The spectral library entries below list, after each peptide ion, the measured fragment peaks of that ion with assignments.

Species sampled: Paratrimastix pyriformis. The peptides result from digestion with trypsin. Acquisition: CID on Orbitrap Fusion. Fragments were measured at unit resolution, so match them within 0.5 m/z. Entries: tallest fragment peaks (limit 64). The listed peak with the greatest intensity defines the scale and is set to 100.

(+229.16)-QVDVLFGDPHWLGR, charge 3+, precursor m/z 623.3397
232.19 3 y2
235.26 12
320.13 4
334.91 15 y5²⁺
339.73 13
340.38 2
345.26 10 y3
374.48 11
376.32 4
383.45 100 y6²⁺
392.93 3
433.08 2
440.71 3 y7²⁺
466.37 2
469.43 7 y8²⁺
524.22 2
524.89 2
525.69 3
531.29 36 y4
532.38 13 y4 isotope
543.00 22 y9²⁺
550.26 5
550.98 7
562.56 2
572.30 19 b3
573.27 5 b3 isotope
587.20 3
588.36 3
599.44 5 y10²⁺
606.16 3
611.80 6
614.36 3
615.28 3
617.50 4
648.75 4 y11²⁺
649.60 4
655.71 3
660.55 4
668.30 7 y5
669.53 16 b10²⁺
671.29 29 b4
672.34 8 b4 isotope
751.48 4
752.58 5
753.58 3
762.74 8
765.36 23 y6
766.37 13 y6 isotope
767.41 2
784.46 30 b5
785.51 15 b5 isotope
819.33 8 b12²⁺
880.35 3 y7
881.38 2 y7 isotope
931.63 4 b6
932.76 2 b6 isotope
937.44 14 y8
938.52 9 y8 isotope
1084.61 8 y9
1085.60 6
1086.72 2
1103.63 45 b8
1104.64 29 b8 isotope
1105.76 6
Est. probability: 0.99